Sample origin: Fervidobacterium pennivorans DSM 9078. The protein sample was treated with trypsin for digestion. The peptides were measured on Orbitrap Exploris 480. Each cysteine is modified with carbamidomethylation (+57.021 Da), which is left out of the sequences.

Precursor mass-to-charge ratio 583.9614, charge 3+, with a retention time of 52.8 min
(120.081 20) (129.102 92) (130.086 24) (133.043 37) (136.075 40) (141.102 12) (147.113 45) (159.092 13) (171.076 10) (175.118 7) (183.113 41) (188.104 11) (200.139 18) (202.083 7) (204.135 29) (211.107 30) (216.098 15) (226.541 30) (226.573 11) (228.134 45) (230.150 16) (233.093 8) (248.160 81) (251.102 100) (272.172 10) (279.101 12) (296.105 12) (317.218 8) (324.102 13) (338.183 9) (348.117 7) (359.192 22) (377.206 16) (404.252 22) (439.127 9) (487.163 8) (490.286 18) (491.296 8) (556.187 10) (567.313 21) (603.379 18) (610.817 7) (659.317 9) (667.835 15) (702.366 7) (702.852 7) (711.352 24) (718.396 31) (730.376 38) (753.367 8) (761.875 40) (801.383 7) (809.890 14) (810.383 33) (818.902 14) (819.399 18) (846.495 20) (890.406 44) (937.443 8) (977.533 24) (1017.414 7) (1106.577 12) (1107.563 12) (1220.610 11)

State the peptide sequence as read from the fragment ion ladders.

Precursor m/z 583.9614, charge 3+, neutral mass 1748.862 Da.

From the C-terminus, the y series, with water plus one proton (19.018) as its origin:
y1 147.113: +128.095 = K
y2 248.160: +101.047 = T
y3 377.206: +129.046 = E
y4 490.286: +113.080 = L/I
y5 603.379: +113.093 = L/I
y6 718.396: +115.017 = D
y7 846.495: +128.099 = K
y8 977.533: +131.038 = M
y9 1106.577: +129.044 = E
y10 1220.610: +114.033 = N
Final y -> MH+: 529.26 = an unresolved gap

That gives [529.26 Da]NEMKDLLETK; these steps do not settle the rest. Mass does not tell L from I, so L stands for either.

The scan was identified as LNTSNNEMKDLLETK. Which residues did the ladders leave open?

529.26: LNTSN, 529.250 by calculation
Its calculated mass is 1748.861 Da, and the precursor gives 1748.862.

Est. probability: 99%
Labelled peaks: 129.102 [y1-H2O]; 248.160 [y2]; 228.134 [b2]; 147.113 [y1]; 761.875 [y13(2+)]; 810.383 [y14-NH3(2+)]; 718.396 [y6]; 211.107 [b2-NH3]; 977.533 [y8]; 130.086 [y1-NH3]; 711.352 [y12(2+)]; 359.192 [y3-H2O]; 846.495 [y7]; 200.139 [a2]; 490.286 [y4]; 819.399 [y14(2+)+i]; 603.379 [y5]; 377.206 [y3]; 230.150 [y2-H2O]; 216.098 [int NT]; 667.835 [y11(2+)]; 818.902 [y14(2+)]; 809.890 [y14-H2O(2+)]; 1106.577 [y9]; 188.104 [int NT-CO]; 1220.610 [y10]; 659.317 [y11-NH3(2+)]; 753.367 [y13-NH3(2+)]; 610.817 [y10(2+)]; 202.083 [int SN]